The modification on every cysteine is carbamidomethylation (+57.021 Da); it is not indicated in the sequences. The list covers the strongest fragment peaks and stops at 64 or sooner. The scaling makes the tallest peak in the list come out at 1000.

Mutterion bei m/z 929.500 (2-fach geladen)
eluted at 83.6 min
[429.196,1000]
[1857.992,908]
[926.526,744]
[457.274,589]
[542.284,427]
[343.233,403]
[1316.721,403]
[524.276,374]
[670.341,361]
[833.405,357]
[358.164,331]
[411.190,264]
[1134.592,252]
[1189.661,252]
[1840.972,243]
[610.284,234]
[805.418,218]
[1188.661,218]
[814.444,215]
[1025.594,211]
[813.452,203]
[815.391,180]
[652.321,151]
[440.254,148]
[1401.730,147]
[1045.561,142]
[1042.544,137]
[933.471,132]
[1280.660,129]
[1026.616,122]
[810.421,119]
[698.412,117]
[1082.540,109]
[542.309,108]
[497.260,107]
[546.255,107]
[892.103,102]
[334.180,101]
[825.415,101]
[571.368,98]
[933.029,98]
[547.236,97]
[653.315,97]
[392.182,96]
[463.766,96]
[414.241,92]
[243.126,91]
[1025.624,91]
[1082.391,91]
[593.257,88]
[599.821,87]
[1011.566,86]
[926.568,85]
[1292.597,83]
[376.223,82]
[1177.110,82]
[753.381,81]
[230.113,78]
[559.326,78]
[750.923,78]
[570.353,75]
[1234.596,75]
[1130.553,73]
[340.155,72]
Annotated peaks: 340.155 (b3-H2O), 343.233 (y3), 358.164 (b3), 376.223 (int YVI), 411.190 (b4-H2O), 429.196 (b4), 440.254 (y4-NH3), 457.274 (y4), 463.766 (y8^2), 524.276 (b5-H2O), 542.284 (b5), 570.353 (y5), 652.321 (b6-H2O), 653.315 (b6-NH3), 670.341 (b6), 698.412 (y6), 750.923 (y13^2), 813.452 (y7), 815.391 (b7-H2O), 833.405 (b7), 926.526 (y8), 1025.594 (y9), 1045.561 (b9), 1188.661 (y10), 1189.661 (y10 iso1), 1316.721 (y11), 1401.730 (b12), 1857.992 (precursor)
Top hit: ELDAIQYVIDQINPVK, 99%
Modified residues: none; Elemental formula: C84H136N20O27; Share of listed intensity explained: 67%; Cleavages seen: 11 of 15; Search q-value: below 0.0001; Protein: arginine deiminase (Fjoh_0366, A5FN10); Measured neutral mass: 1856.985 Da

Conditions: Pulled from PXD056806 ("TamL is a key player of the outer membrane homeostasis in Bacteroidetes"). The sample was prepared from Flavobacterium johnsoniae. Sample details: medium: CYE medium. The sample was digested using trypsin. For these measurements the instrument was timsTOF Pro.